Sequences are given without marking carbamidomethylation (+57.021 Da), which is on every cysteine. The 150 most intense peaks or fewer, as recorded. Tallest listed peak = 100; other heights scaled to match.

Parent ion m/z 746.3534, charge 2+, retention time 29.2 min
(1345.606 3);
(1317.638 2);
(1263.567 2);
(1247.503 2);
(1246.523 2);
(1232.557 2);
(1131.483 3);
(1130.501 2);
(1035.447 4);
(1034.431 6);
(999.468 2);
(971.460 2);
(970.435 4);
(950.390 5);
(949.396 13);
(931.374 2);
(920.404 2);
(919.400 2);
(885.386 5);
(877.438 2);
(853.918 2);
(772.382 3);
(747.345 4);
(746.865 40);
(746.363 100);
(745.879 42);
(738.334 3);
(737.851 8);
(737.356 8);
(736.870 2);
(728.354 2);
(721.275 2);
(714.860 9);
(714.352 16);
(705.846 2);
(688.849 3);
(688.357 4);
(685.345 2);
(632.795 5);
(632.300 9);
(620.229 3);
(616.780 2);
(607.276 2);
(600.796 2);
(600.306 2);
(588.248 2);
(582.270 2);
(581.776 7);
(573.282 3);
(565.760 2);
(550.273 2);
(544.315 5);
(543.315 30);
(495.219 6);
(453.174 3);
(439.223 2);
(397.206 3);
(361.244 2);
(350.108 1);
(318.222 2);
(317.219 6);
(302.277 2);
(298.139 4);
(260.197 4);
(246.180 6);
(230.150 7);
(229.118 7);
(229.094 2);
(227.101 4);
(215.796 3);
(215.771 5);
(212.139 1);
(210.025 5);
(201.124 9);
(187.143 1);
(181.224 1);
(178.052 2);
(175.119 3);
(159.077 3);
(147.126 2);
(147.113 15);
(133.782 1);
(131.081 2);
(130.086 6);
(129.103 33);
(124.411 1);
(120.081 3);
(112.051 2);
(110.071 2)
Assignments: y1-18 = 129.103, y5 = 543.315, p-64^2 = 714.352, y1 = 147.113, b8 = 949.396, y11^2 = 632.300, a2 = 201.124, p-64^2 M+1 = 714.860, p-18^2 = 737.356, p-18^2 M+1 = 737.851, b2 = 229.118, int TK = 230.150, y10^2 = 581.776, y3 = 317.219, y1-17 = 130.086, y9 = 1034.431, y2 = 246.180, y5 M+1 = 544.315, y11^2 M+1 = 632.795, int PE = 227.101, int PEA = 298.139, y12^2 = 688.849, int PEAV = 397.206, y7 = 772.382, b12 = 1345.606, b5 = 573.282, b11 = 1246.523, y11 = 1263.567, b8-18 = 931.374, b10^2 = 588.248, y3 M+1 = 318.222, int TK-18 = 212.139
Suggested sequence: DLTKDM[Oxidation]NDPEAVK (0.99)
Molecular formula: C61H102N16O25S | Calculated mass: 1490.6923 Da | Precursor error: -0.0 ppm | Share of listed intensity explained: 43% | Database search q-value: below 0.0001 | Taxon: Ectocarpus siliculosus

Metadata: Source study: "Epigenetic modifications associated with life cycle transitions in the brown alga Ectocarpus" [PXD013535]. Sample organism: Ectocarpus siliculosus. Proteolytic enzyme: trypsin. MS2 spectra: HCD, acquired on Q Exactive HF-X.